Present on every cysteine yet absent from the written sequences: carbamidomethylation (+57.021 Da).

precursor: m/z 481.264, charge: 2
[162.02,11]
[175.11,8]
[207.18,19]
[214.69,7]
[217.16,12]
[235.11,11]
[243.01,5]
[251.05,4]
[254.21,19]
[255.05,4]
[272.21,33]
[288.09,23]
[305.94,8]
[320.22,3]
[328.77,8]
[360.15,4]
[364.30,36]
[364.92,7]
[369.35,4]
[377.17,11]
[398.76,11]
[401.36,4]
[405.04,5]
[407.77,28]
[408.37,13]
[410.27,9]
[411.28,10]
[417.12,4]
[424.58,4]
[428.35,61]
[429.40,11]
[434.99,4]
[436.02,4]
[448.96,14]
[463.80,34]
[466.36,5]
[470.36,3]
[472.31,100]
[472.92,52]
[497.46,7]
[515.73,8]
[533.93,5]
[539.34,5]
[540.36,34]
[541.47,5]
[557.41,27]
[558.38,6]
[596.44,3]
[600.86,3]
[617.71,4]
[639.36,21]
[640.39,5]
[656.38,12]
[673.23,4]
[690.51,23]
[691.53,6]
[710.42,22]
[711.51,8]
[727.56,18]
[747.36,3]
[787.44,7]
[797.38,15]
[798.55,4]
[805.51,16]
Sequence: FSAVERPR (0.99)
Modifications: none
Chemical formula: C42H68N14O12
Intensity explained: 61%
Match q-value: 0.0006
Order taken from the database: none
Interpreted peaks:
y1+	175.11
a2+	207.18
b2-H2O+	217.16
b2+	235.11
y2-H2O+	254.21
y2+	272.21
b3-H2O+	288.09
y6++	364.30
y7++	407.77
y3-H2O+	410.27
y3-NH3+	411.28
y3+	428.35
y3+ M+1	429.40
p-H2O++	472.31
y4-H2O+	539.34
y4+	557.41
y4+ M+1	558.38
y5-NH3+	639.36
y5-NH3+ M+1	640.39
y5+	656.38
b6+	690.51
b6+ M+1	691.53
y6-NH3+	710.42
y6-NH3+ M+1	711.51
y6+	727.56
b7+	787.44

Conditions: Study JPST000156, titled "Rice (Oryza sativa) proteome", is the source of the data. Sample source (organism): Oryza sativa. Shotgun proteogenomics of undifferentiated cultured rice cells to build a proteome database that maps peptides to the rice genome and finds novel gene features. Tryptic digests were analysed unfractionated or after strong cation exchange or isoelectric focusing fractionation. Sample details: material: undifferentiated cultured cells; extract: tryptic digest. Peptides were produced with trypsin as the protease. Spectra from LTQ Orbitrap. Fragment masses are of low resolution, good to about 0.5 m/z.